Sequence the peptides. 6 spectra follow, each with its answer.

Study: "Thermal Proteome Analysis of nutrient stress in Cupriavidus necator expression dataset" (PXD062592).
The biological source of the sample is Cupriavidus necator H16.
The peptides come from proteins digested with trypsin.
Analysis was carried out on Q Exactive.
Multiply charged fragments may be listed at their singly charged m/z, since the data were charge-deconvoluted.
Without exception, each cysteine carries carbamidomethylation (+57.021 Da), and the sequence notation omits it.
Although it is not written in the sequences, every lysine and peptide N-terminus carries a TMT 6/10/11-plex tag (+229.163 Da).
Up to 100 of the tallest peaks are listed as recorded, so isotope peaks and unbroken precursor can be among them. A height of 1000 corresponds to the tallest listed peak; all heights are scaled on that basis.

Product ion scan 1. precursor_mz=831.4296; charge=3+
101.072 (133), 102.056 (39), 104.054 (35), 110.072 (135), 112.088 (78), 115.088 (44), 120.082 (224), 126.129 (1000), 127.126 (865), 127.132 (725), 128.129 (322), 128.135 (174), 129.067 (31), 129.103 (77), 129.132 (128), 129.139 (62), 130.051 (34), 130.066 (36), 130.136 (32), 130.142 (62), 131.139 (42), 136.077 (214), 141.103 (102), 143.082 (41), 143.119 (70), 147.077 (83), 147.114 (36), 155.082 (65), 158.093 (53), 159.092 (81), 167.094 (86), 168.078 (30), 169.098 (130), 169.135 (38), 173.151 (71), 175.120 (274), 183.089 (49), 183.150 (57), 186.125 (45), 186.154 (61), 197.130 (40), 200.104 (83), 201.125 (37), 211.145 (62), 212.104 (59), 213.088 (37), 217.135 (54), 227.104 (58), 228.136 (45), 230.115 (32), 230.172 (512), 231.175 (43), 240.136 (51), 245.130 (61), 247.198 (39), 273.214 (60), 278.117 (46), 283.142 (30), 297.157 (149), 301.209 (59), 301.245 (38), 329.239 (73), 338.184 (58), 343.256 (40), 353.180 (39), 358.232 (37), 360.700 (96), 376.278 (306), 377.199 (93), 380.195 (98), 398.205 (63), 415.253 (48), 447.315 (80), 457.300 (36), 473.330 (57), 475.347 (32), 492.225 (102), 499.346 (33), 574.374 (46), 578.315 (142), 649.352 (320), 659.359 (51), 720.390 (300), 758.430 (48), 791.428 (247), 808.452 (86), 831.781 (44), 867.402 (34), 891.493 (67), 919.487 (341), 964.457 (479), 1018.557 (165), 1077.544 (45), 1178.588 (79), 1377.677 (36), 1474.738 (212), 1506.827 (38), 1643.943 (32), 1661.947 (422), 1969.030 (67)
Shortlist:
1. ANYAAAQVPAQTLPFIDDMAR | high
Elemental formula: C108[13C]4H175N28[15N]O33S
Precursor error: -2.5 ppm
Protein's organism: Cupriavidus necator
Measured neutral mass: 2491.267 Da
Peak assignments:
  126.13 reporter ion
  127.13 reporter ion
  127.13 reporter ion
  230.17 cleaved tag
  964.46 y8+
  919.49 b7+
  128.13 reporter ion
  649.35 b4+
  720.39 b5+
  175.12 y1+
  791.43 b6+
  120.08 F immonium
  136.08 Y immonium
  1474.74 y13+
  128.14 reporter ion
  1018.56 b8+
  297.16 internal-PAQ
  578.32 b3+
  101.07 Q immonium
  169.10 internal-PA
  129.13 reporter ion
  492.23 y4+
  141.10 internal-PA-CO
  377.20 y3+
  200.10 internal-AQ
  1178.59 y10+
  112.09 R-NH3 immonium
  891.49 a7+
  398.21 internal-PAQT
  130.14 reporter ion
  211.15 internal-LP
  129.14 reporter ion
  245.13 internal-PF
  273.21 a1+
  301.21 b1+
  212.10 internal-QT-H2O
  183.15 internal-LP-CO
  217.14 internal-PF-CO
  158.09 y1-NH3+
  415.25 b2+
  228.14 internal-QV
  1077.54 y9+
  115.09 internal-AA-CO
  231.18 cleaved tag iso1
  131.14 reporter ion
  143.08 internal-AA
  197.13 internal-VP
  169.14 internal-VP-CO
  1377.68 y12+
  104.05 M immonium
  867.40 y7+
  230.12 internal-QT
  130.14 reporter ion

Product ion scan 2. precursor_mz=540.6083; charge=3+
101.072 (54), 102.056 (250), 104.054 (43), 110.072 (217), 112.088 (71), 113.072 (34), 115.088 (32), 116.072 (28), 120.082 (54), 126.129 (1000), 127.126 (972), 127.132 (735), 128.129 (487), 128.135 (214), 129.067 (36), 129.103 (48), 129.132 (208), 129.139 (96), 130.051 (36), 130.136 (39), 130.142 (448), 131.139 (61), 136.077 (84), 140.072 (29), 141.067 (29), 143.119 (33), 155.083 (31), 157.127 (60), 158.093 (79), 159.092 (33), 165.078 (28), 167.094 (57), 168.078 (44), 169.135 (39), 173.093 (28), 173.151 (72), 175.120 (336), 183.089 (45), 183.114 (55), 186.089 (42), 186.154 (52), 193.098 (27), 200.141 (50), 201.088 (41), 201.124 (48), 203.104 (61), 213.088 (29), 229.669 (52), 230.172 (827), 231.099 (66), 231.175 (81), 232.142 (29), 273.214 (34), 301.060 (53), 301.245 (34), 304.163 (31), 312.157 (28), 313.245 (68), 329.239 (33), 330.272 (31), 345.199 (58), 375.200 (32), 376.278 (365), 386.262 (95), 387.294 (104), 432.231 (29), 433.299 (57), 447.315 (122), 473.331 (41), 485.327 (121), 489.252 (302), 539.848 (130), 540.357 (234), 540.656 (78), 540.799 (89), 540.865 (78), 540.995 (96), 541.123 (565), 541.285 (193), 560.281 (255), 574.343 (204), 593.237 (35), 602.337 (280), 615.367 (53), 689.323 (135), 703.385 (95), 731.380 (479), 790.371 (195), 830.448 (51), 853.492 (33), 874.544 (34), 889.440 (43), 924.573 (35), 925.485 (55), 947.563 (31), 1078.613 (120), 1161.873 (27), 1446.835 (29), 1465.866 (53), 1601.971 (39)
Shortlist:
1. DSGLEVTEANAER | high
Elemental formula: C63[13C]4H111N18[15N]O27
Precursor error: +1.8 ppm
Protein's organism: Cupriavidus necator
Measured neutral mass: 1618.803 Da
Peak assignments:
  126.13 reporter ion
  127.13 reporter ion
  230.17 cleaved tag
  127.13 reporter ion
  128.13 reporter ion
  731.38 b5+
  130.14 reporter ion
  175.12 y1+
  489.25 b3+
  602.34 b4+
  560.28 y5+
  102.06 E immonium
  128.14 reporter ion
  129.13 reporter ion
  574.34 a4+
  790.37 y7+
  689.32 y6+
  129.14 reporter ion
  703.39 a5+
  231.18 cleaved tag iso1
  158.09 y1-NH3+
  112.09 R-NH3 immonium
  131.14 reporter ion
  345.20 b1+
  830.45 b6+
  889.44 y8+
  130.14 reporter ion
  375.20 y3+
  304.16 y2+
  432.23 b2+

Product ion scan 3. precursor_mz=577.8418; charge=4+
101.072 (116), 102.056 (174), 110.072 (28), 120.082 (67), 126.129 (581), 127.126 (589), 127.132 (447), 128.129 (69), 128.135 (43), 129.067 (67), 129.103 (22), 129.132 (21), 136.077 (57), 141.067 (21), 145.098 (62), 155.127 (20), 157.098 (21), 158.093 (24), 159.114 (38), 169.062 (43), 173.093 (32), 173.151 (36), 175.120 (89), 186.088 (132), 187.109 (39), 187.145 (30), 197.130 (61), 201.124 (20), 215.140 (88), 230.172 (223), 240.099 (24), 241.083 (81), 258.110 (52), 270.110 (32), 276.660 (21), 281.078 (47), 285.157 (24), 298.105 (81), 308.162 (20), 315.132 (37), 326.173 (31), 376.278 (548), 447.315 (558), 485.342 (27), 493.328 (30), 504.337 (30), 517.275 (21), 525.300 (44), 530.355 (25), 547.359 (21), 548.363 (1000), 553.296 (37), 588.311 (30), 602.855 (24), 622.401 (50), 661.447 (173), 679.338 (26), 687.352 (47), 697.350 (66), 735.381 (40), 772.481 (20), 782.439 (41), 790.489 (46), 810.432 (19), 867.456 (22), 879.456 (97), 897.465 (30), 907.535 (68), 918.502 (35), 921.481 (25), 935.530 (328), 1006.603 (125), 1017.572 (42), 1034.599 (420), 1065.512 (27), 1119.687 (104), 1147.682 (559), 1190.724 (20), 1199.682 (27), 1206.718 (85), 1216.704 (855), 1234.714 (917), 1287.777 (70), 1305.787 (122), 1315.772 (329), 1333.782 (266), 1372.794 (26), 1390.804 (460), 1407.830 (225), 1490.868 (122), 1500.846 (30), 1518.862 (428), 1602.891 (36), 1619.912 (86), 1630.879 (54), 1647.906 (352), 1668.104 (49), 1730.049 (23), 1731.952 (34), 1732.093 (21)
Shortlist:
1. VRHPSEVLSVGQEITAK | high
Elemental formula: C96[13C]8H176N26[15N]2O30
Precursor error: +2.8 ppm
Protein's organism: Cupriavidus necator
Measured neutral mass: 2307.338 Da
Peak assignments:
  548.36 y3+
  1234.71 b9+
  1216.70 b9-H2O+
  127.13 reporter ion
  126.13 reporter ion
  1147.68 b8+
  447.32 y2+
  376.28 y1+
  1390.80 b11+
  127.13 reporter ion
  1518.86 b12+
  1034.60 b7+
  1647.91 b13+
  1315.77 b10-H2O+
  935.53 b6+
  1333.78 b10+
  230.17 cleaved tag
  102.06 E immonium
  661.45 y4+
  186.09 internal-GQ
  1006.60 a7+
  1490.87 a12+
  1305.79 a10+
  101.07 Q immonium
  1119.69 a8+
  215.14 internal-IT
  1619.91 a13+
  1206.72 a9+
  128.13 reporter ion
  907.54 a6+
  145.10 internal-TA-CO
  197.13 internal-IT-H2O
  1630.88 b13-NH3+
  258.11 internal-QE
  622.40 b3+
  790.49 y5+
  128.14 reporter ion
  1017.57 b7-NH3+
  187.11 internal-SV
  159.11 internal-SV-CO
  315.13 internal-GQE
  918.50 b6-NH3+
  173.09 internal-TA
  187.15 internal-IT-CO
  1500.85 b12-H2O+
  110.07 H immonium
  485.34 b2+
  1372.79 b11-H2O+
  530.36 y3-H2O+
  158.09 internal-GQ-CO
  240.10 internal-QE-H2O
  285.16 internal-VGQ
  129.10 internal-VG-CO
  129.13 reporter ion
  157.10 internal-VG
  772.48 y5-H2O+
  201.12 internal-LS

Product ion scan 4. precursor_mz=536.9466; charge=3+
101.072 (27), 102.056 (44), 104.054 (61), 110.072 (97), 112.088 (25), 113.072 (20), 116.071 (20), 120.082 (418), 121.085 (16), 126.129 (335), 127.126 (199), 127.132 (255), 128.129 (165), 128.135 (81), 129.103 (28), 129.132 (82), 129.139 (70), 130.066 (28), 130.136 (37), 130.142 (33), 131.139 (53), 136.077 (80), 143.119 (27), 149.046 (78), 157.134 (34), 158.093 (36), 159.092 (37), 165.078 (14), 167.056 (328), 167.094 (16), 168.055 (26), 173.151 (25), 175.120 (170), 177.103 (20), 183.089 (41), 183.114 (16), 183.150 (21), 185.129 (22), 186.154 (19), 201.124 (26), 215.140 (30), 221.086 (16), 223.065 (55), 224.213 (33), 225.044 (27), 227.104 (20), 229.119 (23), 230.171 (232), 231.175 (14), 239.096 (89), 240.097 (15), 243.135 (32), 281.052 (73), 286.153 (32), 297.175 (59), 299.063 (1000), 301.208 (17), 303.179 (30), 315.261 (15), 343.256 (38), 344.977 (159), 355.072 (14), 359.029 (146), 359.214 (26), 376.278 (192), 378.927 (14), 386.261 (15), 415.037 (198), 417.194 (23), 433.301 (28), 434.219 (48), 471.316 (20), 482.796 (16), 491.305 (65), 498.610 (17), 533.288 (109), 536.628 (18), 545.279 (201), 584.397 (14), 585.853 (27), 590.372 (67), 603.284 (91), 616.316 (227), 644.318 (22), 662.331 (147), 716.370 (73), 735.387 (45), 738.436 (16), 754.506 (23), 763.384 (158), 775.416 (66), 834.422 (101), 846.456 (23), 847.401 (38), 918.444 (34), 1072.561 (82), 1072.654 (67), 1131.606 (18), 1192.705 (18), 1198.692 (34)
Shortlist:
1. EADAFAIEVMQR | high
Elemental formula: C67[13C]4H114N17[15N]O22S
Precursor error: -0.0 ppm
Protein's organism: Cupriavidus necator
Measured neutral mass: 1607.818 Da
Peak assignments:
  120.08 F immonium
  126.13 reporter ion
  127.13 reporter ion
  230.17 cleaved tag
  616.32 b4+
  545.28 b3+
  127.13 reporter ion
  175.12 y1+
  128.13 reporter ion
  763.38 b5+
  662.33 y5+
  533.29 y4+
  834.42 b6+
  129.13 reporter ion
  128.14 reporter ion
  129.14 reporter ion
  775.42 y6+
  104.05 M immonium
  131.14 reporter ion
  434.22 y3+
  735.39 a5+
  102.06 E immonium
  130.14 reporter ion
  158.09 y1-NH3+
  130.14 reporter ion
  286.15 y2-NH3+
  303.18 y2+
  101.07 Q immonium
  359.21 b1+
  112.09 R-NH3 immonium
  846.46 y7+
  417.19 y3-NH3+
  644.32 y5-H2O+
  121.09 F immonium iso1
  231.18 cleaved tag iso1

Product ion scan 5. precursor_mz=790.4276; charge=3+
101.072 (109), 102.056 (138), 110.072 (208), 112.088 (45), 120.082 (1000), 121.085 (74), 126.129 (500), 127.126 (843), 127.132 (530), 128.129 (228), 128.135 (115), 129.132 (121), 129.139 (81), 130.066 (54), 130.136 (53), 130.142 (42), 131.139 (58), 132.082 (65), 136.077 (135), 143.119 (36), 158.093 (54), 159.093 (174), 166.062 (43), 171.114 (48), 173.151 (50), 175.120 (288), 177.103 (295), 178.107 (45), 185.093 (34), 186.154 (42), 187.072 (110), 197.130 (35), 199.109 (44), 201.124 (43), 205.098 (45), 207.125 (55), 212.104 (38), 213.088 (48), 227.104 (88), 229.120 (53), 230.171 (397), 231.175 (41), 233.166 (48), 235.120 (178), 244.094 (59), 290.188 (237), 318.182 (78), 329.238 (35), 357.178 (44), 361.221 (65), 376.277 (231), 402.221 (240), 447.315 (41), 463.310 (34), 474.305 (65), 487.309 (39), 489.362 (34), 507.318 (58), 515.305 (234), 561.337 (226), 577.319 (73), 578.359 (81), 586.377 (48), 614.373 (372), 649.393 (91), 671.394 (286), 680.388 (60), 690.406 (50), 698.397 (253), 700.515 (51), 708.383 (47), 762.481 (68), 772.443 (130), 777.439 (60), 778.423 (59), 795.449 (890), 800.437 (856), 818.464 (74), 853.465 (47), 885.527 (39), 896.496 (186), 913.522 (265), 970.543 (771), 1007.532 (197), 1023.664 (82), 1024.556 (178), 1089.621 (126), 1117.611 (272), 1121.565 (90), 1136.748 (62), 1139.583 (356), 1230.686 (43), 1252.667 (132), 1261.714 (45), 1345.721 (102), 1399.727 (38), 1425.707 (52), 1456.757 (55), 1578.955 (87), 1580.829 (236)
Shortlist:
1. GDLVGELGFIDQTPHSLSVR | high
Elemental formula: C102[13C]4H170N27[15N]O33
Precursor error: +0.8 ppm
Protein's organism: Cupriavidus necator
Measured neutral mass: 2368.261 Da
Peak assignments:
  120.08 F immonium
  795.45 y7+
  800.44 b6+
  127.13 reporter ion
  970.54 b8+
  127.13 reporter ion
  126.13 reporter ion
  230.17 cleaved tag
  614.37 b4+
  1139.58 y10+
  177.10 internal-GF-CO
  175.12 y1+
  671.39 b5+
  1117.61 b9+
  913.52 b7+
  698.40 y6+
  402.22 b2+
  515.31 b3+
  128.13 reporter ion
  561.34 y5+
  110.07 H immonium
  1007.53 y9-NH3+
  896.50 y8+
  235.12 internal-PH
  1024.56 y9+
  102.06 E immonium
  1252.67 y11+
  772.44 a6+
  1089.62 a9+
  129.13 reporter ion
  128.14 reporter ion
  187.07 internal-GE
  101.07 Q immonium
  1345.72 b11+
  1121.57 y10-H2O+
  129.14 reporter ion
  318.18 internal-LGF
  121.09 F immonium iso1
  361.22 y3+
  474.31 y4+
  777.44 y7-H2O+
  680.39 y6-H2O+
  244.09 internal-DQ
  778.42 y7-NH3+
  131.14 reporter ion
  1456.76 y13+
  207.13 internal-PH-CO
  158.09 y1-NH3+
  130.14 reporter ion
  229.12 internal-DL
  586.38 a4+
  171.11 internal-LG
  205.10 internal-GF
  112.09 R-NH3 immonium
  178.11 internal-GF-CO iso1
  357.18 internal-IDQ
  199.11 internal-TP
  1230.69 b10+
  201.12 internal-SL
  130.14 reporter ion
  231.18 cleaved tag iso1
  487.31 a3+
  885.53 a7+
  1399.73 y12+
  143.12 internal-LG-CO

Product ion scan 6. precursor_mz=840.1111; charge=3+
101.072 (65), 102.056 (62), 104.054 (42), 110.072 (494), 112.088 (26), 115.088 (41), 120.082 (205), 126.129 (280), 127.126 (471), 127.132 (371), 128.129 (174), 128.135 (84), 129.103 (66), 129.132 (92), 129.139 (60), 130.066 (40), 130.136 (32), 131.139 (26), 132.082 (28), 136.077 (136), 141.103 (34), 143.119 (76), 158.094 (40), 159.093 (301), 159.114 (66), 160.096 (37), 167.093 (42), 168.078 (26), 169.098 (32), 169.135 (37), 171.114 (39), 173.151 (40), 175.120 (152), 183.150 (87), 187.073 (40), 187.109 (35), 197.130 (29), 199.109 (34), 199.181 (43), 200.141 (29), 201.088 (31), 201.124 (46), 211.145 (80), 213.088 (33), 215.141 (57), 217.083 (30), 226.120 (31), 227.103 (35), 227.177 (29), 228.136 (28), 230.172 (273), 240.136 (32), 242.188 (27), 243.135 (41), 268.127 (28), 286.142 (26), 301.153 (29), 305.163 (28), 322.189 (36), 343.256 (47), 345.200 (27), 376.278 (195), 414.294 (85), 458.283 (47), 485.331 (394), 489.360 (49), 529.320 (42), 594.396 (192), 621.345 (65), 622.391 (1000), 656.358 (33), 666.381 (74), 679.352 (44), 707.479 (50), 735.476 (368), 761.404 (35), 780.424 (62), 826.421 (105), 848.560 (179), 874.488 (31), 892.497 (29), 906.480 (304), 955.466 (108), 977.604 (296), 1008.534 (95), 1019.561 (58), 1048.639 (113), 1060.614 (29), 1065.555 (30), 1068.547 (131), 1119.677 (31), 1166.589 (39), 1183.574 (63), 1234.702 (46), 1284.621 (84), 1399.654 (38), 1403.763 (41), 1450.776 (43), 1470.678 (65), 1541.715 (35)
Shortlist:
1. IAAHLLEAADTDIEFSNGVFR | high
Elemental formula: C110[13C]4H177N28[15N]O35
Precursor error: +1.9 ppm
Protein's organism: Cupriavidus necator
Measured neutral mass: 2517.311 Da
Peak assignments:
  622.39 b4+
  110.07 H immonium
  127.13 reporter ion
  485.33 b3+
  127.13 reporter ion
  735.48 b5+
  977.60 b7+
  126.13 reporter ion
  230.17 cleaved tag
  120.08 F immonium
  594.40 a4+
  848.56 b6+
  128.13 reporter ion
  175.12 y1+
  1068.55 y9+
  1048.64 b8+
  955.47 y8+
  826.42 y7+
  129.13 reporter ion
  414.29 b2+
  128.14 reporter ion
  1284.62 y11+
  1470.68 y13+
  1183.57 y10+
  102.06 E immonium
  129.14 reporter ion
  215.14 internal-LE-CO
  707.48 a5+
  343.26 b1+
  1234.70 b10+
  679.35 y6+
  199.18 internal-LL-CO
  1450.78 b12+
  243.14 internal-LE
  187.07 internal-AD
  158.09 y1-NH3+
  1399.65 y12+
  322.19 y2+
  1541.72 y14+
  130.14 reporter ion
  1119.68 b9+
  201.09 internal-EA
  217.08 internal-DT
  227.18 internal-LL
  305.16 y2-NH3+
  131.14 reporter ion
  112.09 R-NH3 immonium